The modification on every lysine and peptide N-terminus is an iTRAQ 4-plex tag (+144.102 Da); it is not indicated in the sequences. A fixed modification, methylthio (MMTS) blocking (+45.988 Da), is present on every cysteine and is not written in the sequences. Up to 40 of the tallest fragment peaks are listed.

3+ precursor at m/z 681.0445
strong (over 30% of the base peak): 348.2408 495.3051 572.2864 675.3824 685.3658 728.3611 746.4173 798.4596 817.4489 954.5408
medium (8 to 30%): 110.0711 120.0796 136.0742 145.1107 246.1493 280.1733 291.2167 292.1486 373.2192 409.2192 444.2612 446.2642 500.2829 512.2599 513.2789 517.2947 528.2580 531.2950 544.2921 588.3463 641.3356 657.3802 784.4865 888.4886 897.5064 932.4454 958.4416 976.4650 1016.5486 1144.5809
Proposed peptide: YTYLIVGAGAAAASAASAIR
Probability correct: 99%
Calculated mass: 2040.1126 Da
Error: -0.4 ppm
Share of listed intensity explained: 59%
Source protein: Pyridine nucleotide-disulfide oxidoreductase (DN052_02685, A0A2W1K510)
Taxon: Acidithiobacillus ferrooxidans
Observed mass: 2040.112 Da
Order not shown by the fragments: Y1-T2, G9-A10, S17-R20
Fragment ions: 136.0742 [imm. Y], 145.1107 [tag ion], 280.1733 [a1], 409.2192 [b2], 446.2642 [y4], 500.2829 [y5-NH3], 544.2921 [y13 2+], 572.2864 [b3], 588.3463 [y6], 657.3802 [y7-H2O], 675.3824 [y7], 685.3658 [b4], 746.4173 [y8], 798.4596 [b5], 817.4489 [y9], 888.4886 [y10], 897.5064 [b6], 954.5408 [b7], 1016.5486 [y12]

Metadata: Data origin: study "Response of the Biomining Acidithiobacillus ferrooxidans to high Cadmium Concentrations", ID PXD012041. Sample organism: Acidithiobacillus ferrooxidans ATCC 53993. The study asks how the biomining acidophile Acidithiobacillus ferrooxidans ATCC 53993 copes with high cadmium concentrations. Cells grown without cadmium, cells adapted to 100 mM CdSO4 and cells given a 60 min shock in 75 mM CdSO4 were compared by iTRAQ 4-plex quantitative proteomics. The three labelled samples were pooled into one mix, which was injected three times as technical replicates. Sample details: strain: ATCC 53993; material: cells; itraq mix: control (114), adapted to 100 mM CdSO4 (115), 60 min shock in 75 mM CdSO4 (116). Enzyme: trypsin. Tandem mass spectra were obtained on TripleTOF 5600.